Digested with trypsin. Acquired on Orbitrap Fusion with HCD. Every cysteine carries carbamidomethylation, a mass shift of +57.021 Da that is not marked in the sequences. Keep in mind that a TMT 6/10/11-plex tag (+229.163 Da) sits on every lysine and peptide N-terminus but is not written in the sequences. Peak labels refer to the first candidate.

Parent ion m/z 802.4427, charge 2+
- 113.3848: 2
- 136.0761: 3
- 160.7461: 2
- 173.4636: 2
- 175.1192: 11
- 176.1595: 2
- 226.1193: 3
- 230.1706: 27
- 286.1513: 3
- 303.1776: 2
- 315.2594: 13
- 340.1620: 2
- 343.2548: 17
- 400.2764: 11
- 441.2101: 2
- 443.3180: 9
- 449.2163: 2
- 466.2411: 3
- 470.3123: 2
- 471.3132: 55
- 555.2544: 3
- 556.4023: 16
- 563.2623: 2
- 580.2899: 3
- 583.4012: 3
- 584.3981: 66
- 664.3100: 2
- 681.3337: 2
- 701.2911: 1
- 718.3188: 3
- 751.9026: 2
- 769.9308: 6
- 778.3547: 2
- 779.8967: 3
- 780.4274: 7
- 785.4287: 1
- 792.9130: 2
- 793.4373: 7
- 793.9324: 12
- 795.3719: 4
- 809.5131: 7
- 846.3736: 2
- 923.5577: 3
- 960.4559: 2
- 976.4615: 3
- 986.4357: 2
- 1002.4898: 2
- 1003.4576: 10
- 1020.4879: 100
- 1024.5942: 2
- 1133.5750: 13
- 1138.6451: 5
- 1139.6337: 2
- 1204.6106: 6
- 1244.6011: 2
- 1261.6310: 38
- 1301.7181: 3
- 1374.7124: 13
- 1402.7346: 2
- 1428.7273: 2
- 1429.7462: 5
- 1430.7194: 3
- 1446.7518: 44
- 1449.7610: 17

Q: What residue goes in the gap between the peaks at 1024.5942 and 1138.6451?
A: The distance between the peaks is 114.0509, which fits the residue mass of asparagine (N), 114.0429.

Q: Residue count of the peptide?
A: 12 residues long.

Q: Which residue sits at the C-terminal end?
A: That is arginine (R).

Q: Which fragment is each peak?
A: 175.1192: y1 +R | 303.1776: y2 +Q | 466.2411: y3 +Y | 580.2899: y4 +N | 681.3337: y5 +T | 795.3719: y6 +N | 1020.4879: y8 +PQ | 1133.5750: y9 +I | 1204.6106: y10 +A | 1261.6310: y11 +G | 343.2548: b1 +L | 400.2764: b2 +G | 471.3132: b3 +A | 584.3981: b4 +I | 809.5131: b6 +PQ | 923.5577: b7 +N | 1024.5942: b8 +T | 1138.6451: b9 +N | 1301.7181: b10 +Y | 286.1513: y2-NH3 | 449.2163: y3-NH3 | 563.2623: y4-NH3 | 664.3100: y5-NH3 | 778.3547: y6-NH3 | 1003.4576: y8-NH3 | 1244.6011: y11-NH3 | 315.2594: a1 | 443.3180: a3 | 556.4023: a4 | 793.4373: prec-H2O^2 | 793.9324: prec-NH3^2 | 226.1193: int PQ | 340.1620: int PQN | 441.2101: int PQNT | 555.2544: int PQNTN | 718.3188: int PQNTNY | 136.0761: Y immonium | 230.1706: tag ion

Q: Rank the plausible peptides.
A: LGAIPQNTNYQR
Confidence in the match: 99%

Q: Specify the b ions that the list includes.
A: b1, b2, b3, b4, b6, b7, b8, b9 and b10.